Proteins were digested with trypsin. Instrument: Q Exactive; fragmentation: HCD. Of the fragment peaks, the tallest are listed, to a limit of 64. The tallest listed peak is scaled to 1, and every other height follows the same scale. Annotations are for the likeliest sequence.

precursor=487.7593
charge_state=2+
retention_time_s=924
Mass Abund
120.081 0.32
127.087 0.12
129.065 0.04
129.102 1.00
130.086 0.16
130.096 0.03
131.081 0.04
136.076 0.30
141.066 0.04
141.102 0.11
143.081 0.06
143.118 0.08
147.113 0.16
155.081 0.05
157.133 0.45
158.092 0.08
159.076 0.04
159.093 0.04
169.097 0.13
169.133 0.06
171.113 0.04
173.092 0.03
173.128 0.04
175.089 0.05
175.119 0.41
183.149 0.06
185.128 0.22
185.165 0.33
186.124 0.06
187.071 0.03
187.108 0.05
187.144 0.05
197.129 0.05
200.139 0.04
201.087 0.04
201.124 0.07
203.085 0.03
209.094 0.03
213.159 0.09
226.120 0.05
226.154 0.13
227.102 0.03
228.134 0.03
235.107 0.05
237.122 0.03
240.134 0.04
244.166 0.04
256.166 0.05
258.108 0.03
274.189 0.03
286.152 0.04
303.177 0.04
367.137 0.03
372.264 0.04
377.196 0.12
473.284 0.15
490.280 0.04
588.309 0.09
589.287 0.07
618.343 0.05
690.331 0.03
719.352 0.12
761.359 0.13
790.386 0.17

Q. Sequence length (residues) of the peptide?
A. 9 residues long.

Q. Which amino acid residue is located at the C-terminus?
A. Arginine, written R.

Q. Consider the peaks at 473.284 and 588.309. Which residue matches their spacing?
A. The observed gap, 115.025, agrees with the residue mass of aspartate (D), 115.027.

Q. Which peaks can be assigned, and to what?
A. 157.13 [a2] | 175.12 [y1] | 185.13 [b2] | 790.39 [y7] | 473.28 [y4] | 719.35 [y6] | 588.31 [y5] | 158.09 [y1-17] | 256.17 [b3] | 286.15 [y2-17] | 303.18 [y2]

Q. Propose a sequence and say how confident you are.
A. ALAMDAVQR 99%

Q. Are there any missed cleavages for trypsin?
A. No, none.

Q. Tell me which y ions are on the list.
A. y1, y2, y4, y5, y6 and y7.

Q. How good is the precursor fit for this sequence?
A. Expected m/z 487.7580; deviation +2.6 ppm.

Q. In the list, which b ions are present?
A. b2 and b3.